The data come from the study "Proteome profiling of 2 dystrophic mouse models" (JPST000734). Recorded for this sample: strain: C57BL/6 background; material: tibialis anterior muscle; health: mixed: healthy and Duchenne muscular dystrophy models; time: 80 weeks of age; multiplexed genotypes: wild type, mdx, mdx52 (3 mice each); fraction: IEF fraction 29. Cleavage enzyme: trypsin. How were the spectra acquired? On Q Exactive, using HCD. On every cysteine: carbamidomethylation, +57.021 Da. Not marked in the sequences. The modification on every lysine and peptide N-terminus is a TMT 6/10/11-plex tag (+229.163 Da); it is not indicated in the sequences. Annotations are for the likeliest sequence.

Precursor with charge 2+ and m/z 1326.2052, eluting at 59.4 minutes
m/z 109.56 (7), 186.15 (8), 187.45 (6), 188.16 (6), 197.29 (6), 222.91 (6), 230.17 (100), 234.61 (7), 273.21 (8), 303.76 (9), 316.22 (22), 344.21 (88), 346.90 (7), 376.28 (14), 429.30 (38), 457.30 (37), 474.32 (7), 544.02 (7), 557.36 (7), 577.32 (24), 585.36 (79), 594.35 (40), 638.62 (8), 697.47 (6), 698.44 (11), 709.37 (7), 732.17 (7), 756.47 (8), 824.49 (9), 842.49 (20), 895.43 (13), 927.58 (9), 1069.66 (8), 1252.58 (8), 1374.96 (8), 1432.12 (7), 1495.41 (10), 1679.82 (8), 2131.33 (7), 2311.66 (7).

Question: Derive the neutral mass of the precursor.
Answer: In daltons, 2650.396, from (m/z − 1.00728) × 2.

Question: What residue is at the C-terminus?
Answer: Lysine (K)

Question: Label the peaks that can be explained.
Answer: 230.17 -> intact tag | 316.22 -> a1 | 344.21 -> b1 | 376.28 -> y1 | 429.30 -> a2 | 457.30 -> b2 | 557.36 -> a3 | 577.32 -> y2-NH3 | 585.36 -> b3 | 594.35 -> y2 | 698.44 -> b4 | 709.37 -> y3 | 824.49 -> b6-H2O | 842.49 -> b6 | 895.43 -> y5 | 1252.58 -> y8

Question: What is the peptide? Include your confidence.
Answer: NIQLGSLIALM[+15.9949]VEEGEDW[+31.9898]K - good